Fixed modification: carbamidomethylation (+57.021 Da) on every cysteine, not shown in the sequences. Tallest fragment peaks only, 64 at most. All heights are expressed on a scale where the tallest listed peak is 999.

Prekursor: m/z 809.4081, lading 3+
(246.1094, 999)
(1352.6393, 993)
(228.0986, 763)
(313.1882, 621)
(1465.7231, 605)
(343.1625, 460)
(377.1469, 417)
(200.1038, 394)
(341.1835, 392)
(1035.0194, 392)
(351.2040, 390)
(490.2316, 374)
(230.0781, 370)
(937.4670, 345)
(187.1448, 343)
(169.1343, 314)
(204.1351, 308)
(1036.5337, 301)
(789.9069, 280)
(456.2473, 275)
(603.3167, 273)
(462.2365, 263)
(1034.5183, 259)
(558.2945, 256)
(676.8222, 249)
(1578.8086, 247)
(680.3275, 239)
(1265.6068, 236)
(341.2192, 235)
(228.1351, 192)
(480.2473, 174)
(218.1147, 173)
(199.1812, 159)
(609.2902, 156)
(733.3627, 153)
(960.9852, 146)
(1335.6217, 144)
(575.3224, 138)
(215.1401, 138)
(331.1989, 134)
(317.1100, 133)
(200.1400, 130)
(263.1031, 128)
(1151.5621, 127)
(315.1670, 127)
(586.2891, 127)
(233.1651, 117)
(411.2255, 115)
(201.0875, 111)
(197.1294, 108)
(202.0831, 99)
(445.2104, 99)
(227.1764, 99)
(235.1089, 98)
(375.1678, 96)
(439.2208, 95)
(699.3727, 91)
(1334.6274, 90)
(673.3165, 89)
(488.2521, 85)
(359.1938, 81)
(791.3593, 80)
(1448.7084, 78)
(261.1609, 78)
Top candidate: SGTIFDNLLISNDVKEAEEFGK (confidence 99%)
Modified residues: none
Error: +0.5 ppm
Backbone bonds with an ion: 15 of 21
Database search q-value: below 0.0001
Ion assignments:
- b3, 246.1094
- y12, 1352.6393
- b3-H2O, 228.0986
- y13, 1465.7231
- DNL internal, 343.1625
- FDN internal, 377.1469
- b4-H2O, 341.1835
- y18++ isotope, 1035.0194
- y3, 351.2040
- IFDN internal, 490.2316
- DN internal, 230.0781
- y8, 937.4670
- TI-CO internal, 187.1448
- y2, 204.1351
- y9, 1036.5337
- y14++, 789.9069
- DNLL internal, 456.2473
- y4-H2O, 462.2365
- y18++, 1034.5183
- y12++, 676.8222
- y14, 1578.8086
- y6, 680.3275
- y11, 1265.6068
- NLL internal, 341.2192
- NL internal, 228.1351
- y4, 480.2473
- a3, 218.1147
- LL-CO internal, 199.1812
- y5, 609.2902
- y13++, 733.3627
- y17++, 960.9852
- y12-NH3, 1335.6217
- TI internal, 215.1401
- a4, 331.1989
- SND internal, 317.1100
- NL-CO internal, 200.1400
- FD internal, 263.1031
- y10, 1151.5621
- ISN internal, 315.1670
- IF-CO internal, 233.1651
- EA internal, 201.0875
- TI-H2O internal, 197.1294
- SN internal, 202.0831
- LL internal, 227.1764
- FD-CO internal, 235.1089
- y12-H2O, 1334.6274
- b5-H2O, 488.2521
- b4, 359.1938
- y7-H2O, 791.3593
- y13-NH3, 1448.7084
- IF internal, 261.1609

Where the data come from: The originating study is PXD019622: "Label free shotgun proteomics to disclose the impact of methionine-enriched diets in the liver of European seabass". The sample was prepared from Dicentrarchus labrax. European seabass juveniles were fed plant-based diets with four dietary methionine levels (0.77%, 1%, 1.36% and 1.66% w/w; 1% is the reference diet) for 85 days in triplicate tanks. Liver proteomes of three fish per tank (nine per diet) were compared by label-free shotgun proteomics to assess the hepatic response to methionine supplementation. Experimental condition: material: liver; time: 85 days of feeding. Peptides were produced with trypsin as the protease. Spectra were acquired on Q Exactive.